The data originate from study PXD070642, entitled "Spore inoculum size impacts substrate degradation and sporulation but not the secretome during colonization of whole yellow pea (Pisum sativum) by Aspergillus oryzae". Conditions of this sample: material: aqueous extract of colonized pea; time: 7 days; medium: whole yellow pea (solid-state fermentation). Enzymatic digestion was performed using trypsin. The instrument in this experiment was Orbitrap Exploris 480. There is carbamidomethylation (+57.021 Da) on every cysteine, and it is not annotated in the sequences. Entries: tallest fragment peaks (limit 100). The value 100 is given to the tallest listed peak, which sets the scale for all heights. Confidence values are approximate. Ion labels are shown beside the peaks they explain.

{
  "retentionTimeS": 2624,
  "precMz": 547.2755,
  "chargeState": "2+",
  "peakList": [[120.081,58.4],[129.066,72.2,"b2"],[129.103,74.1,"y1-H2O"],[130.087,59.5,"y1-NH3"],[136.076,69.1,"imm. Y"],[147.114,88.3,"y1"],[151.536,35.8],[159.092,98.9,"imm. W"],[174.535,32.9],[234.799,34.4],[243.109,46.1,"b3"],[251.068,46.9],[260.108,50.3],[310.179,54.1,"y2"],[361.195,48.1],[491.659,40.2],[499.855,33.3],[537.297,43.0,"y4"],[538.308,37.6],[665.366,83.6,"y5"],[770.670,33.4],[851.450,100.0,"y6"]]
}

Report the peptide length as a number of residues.
Number of residues: 9.

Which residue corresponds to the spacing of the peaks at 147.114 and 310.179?
Spacing 163.065 -> tyrosine (Y), residue mass 163.063.

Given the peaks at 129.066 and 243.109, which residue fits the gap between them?
The spacing of 114.043 matches asparagine (N), whose residue mass is 114.043.

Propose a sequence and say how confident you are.
AGNWQNLYK
Match confidence: 99%

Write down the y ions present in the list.
y1, y2, y4, y5 and y6.